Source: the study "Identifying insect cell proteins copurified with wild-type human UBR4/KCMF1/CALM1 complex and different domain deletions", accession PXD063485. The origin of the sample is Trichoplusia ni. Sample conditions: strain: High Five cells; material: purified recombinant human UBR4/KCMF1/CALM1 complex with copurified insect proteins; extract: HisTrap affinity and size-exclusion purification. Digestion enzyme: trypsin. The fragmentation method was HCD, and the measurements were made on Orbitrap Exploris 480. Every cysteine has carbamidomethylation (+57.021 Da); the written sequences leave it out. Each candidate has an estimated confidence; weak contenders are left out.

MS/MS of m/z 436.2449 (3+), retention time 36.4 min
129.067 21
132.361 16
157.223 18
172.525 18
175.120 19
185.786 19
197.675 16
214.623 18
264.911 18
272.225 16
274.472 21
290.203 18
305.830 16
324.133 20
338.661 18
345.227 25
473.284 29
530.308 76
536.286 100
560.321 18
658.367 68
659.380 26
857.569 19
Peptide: HDALVIGAGGAGLR (0.99)
Theoretical neutral mass: 1305.7153 Da | Mass error: -1.9 ppm | Share of listed intensity explained: 56% | Protein's organism: Trichoplusia ni | Neutral mass: 1305.713 Da | Stretches of unproven order: H1-A3, L4-V5, G7-A8, G10-A11, G12-L13
Peaks accounted for:
129.067 21 int. GA
132.361 16 n/a
157.223 18 n/a
172.525 18 n/a
175.120 19 y1
185.786 19 n/a
197.675 16 n/a
214.623 18 n/a
264.911 18 n/a
272.225 16 n/a
274.472 21 n/a
290.203 18 n/a
305.830 16 n/a
324.133 20 b3
338.661 18 n/a
345.227 25 y3
473.284 29 y5
530.308 76 y6
536.286 100 b5
560.321 18 n/a
658.367 68 y8
659.380 26 n/a
857.569 19 n/a